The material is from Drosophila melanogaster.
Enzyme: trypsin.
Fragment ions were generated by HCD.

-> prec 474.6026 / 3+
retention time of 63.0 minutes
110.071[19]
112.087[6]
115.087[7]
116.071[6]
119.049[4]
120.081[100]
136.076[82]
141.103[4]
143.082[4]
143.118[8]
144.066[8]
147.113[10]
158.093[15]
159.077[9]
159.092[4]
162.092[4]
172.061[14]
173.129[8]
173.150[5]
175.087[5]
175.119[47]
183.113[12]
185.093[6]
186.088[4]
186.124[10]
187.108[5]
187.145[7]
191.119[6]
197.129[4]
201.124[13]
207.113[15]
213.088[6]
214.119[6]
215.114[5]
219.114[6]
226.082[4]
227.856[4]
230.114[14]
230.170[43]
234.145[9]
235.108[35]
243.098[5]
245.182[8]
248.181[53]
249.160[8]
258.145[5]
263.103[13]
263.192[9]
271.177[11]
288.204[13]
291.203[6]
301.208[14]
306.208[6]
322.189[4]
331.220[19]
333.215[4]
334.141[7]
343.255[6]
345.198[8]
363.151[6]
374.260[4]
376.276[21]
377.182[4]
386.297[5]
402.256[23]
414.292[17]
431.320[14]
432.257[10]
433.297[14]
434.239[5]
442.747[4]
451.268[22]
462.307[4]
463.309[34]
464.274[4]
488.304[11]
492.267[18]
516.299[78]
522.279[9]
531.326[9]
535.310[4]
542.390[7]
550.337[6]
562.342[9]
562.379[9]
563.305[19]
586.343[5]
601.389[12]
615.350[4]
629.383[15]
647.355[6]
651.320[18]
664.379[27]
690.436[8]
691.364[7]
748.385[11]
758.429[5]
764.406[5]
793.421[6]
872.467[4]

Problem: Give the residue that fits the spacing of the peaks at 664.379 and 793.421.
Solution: A gap of 129.042 fits glutamate (E), residue mass 129.043.

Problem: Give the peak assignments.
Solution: R-NH3 immonium = 112.09, Y immonium = 136.08, y1-NH3+ = 158.09, y1+ = 175.12, whole tag = 230.17, y2-NH3+ = 271.18, y2+ = 288.20, b1+ = 331.22, a2+ = 374.26, int(NVY) = 377.18, b2+ = 402.26, y3-NH3+ = 434.24, y3+ = 451.27, a3+ = 488.30, b3+ = 516.30, y4+ = 550.34, a4+ = 601.39, b4+ = 629.38, y5-NH3+ = 647.36, y5+ = 664.38, b5+ = 758.43, y6+ = 793.42, b6+ = 872.47

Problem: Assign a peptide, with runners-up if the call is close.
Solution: [TMT6plex]-TANLENVYIR (99%)

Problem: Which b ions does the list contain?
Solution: b1, b2, b3, b4, b5 and b6.

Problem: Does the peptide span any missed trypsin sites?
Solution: Zero.

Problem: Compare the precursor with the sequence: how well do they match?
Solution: Calc. m/z 474.6032, error -1.2 ppm.

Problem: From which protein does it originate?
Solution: Small nuclear ribonucleoprotein Sm D3 (SmD3, O44437), residues 55 to 64.